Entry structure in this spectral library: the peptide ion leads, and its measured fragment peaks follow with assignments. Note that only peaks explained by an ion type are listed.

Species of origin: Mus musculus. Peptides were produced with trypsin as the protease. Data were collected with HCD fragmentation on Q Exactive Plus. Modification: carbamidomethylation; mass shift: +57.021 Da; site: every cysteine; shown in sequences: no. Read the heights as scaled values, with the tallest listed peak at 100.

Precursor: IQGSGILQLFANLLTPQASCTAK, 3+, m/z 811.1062
186.087	5	QG internal
200.139	6	y2-H2O
201.123	10	y2-NH3
225.123	6	b2-NH3
226.118	10	PQ internal
228.135	4	NL internal
233.164	5	LF-CO internal
242.150	23	b2
261.160	4	LF internal
297.155	6	PQA internal
299.171	7	b3
315.166	4	GSGI internal
333.155	7	FAN internal
355.232	4	ILQ internal
398.203	8	TPQA internal
426.198	8	b5-NH3
431.708	25	y8²⁺
443.225	5	b5
446.239	6	LFAN internal
479.226	7	y4
482.231	5	y9²⁺
538.301	4	b6-H2O
539.283	7	b6-NH3
556.308	14	b6
566.258	14	y5
637.296	22	y6
651.381	4	b7-H2O
669.393	12	b7
748.324	6	y7-NH3
765.350	8	y7
780.431	8	b8-NH3
797.451	18	b8
844.396	6	y8-H2O
862.407	100	y8
910.536	16	b9
963.454	52	y9
1057.610	6	b10
1076.539	33	y10
1128.638	4	b11
1189.620	5	y11
1225.663	5	b12-NH3
1242.680	8	b12
1303.664	5	y12
1355.761	6	b13
1374.705	5	y13
ID confidence: high